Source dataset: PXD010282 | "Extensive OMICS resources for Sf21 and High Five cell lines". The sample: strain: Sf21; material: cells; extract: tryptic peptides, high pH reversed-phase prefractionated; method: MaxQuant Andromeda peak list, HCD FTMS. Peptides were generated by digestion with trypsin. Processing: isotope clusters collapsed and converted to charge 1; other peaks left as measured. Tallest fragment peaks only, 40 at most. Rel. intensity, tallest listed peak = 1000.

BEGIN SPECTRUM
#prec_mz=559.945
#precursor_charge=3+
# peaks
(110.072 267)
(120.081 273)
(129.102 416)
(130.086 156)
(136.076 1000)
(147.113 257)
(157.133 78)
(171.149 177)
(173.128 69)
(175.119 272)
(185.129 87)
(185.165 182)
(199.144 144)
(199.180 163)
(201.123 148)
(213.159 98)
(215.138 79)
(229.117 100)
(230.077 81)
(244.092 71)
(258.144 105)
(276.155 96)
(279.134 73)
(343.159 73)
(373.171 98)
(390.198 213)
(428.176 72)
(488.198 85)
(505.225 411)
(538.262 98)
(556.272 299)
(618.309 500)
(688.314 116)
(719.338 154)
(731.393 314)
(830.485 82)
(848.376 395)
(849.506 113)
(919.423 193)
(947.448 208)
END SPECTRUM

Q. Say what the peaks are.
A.
ion	m/z
y(1)	147.11
y(2)	276.16
y(3)	390.20
y(4)	505.23
y(5)	618.31
y(6)	731.39
b(5)	556.27
b(6)	719.34
b(7)	848.38
b(8)	947.45
y(1)-H2O	129.10
y(1)-NH3	130.09
y(2)-H2O	258.14
y(3)-NH3	373.17
y(4)-NH3	488.20
b(5)-H2O	538.26
internal-VL-CO	185.17
internal-EV-CO	201.12
internal-VL	213.16
internal-EV	229.12
internal-DN	230.08
internal-NE	244.09
internal-IDN	343.16
internal-PDNT	428.18
imm. Y	136.08

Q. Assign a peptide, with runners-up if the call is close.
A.
1. KPDNTYEVLIDNEK - 90%

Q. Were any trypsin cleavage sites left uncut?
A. Missed sites: 0.